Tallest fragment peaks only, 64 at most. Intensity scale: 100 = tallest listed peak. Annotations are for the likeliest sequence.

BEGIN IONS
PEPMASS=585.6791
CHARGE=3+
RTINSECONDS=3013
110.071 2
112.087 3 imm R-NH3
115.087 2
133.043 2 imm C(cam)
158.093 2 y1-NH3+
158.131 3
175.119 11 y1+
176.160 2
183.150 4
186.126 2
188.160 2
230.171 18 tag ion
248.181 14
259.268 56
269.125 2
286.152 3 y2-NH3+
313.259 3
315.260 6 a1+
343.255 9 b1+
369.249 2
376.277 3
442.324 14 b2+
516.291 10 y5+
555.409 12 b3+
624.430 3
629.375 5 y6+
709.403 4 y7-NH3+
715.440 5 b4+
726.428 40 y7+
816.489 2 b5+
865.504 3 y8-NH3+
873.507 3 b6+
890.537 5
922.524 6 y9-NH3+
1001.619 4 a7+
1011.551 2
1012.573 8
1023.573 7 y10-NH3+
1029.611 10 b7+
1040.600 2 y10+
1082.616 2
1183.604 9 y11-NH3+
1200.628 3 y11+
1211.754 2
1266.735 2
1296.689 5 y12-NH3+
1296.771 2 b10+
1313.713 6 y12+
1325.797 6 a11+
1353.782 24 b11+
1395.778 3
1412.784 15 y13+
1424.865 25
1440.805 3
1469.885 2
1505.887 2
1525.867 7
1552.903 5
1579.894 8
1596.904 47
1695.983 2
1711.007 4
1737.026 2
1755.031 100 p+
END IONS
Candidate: (tmt)-IVLC(cam)TGRPIGGVQR
Conf.: 0.99
Runners-up: nothing close
Bonds covered: 12 of 13
Source protein: Putative phosphatase YxeH (yxeH, P54947)
Protein positions: 38-51
Protein's organism: Bacillus subtilis
Residues whose order the peaks leave open: V12-Q13

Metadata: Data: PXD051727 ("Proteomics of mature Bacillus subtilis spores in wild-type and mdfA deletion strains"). Biological source: Bacillus subtilis PY79. The sample: strain: PY79; material: mature spores; extract: high pH reversed-phase peptide fraction; fraction: 8. Protease for the digest: trypsin. Spectrometer: Orbitrap Fusion.